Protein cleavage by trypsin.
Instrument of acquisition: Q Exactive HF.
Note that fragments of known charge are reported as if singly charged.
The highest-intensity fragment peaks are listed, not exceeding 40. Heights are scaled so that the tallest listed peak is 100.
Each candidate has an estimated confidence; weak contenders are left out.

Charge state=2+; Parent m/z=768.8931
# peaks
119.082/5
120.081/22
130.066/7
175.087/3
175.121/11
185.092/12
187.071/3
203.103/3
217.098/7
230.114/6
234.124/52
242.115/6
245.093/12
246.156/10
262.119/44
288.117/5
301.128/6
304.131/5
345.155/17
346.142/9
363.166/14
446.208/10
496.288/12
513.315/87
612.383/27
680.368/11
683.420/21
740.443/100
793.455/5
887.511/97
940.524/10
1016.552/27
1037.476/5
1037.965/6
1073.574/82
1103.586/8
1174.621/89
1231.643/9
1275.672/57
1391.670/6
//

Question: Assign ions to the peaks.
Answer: imm(F) (120.081), y1 (175.121), TT-H2O internal (185.092), GE internal (187.071), TT internal (203.103), a2 (234.124), b2-NH3 (245.093), y2 (246.156), b2 (262.119), TGE internal (288.117), b3-H2O (345.155), b3-NH3 (346.142), b3 (363.166), b4-H2O (446.208), y5-NH3 (496.288), y5 (513.315), y6 (612.383), y7 (683.420), y8 (740.443), y9 (887.511), y10 (1016.552), y11 (1073.574), y12 (1174.621), y13 (1275.672)

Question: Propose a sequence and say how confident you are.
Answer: NFTTGEFGAVPAVAR - very strong

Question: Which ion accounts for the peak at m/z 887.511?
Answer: The annotation at m/z 887.511 is y9, which stands for the last 9 residues (FGAVPAVAR), charge 1+.

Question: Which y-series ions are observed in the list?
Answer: y1, y2, y5, y6, y7, y8, y9, y10, y11, y12 and y13.

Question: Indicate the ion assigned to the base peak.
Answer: It is y8 at m/z 740.443: the last 8 residues (GAVPAVAR), charge 1+.

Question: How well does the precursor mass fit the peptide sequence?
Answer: The m/z should be 768.8939 in theory, so the error is -1.0 ppm.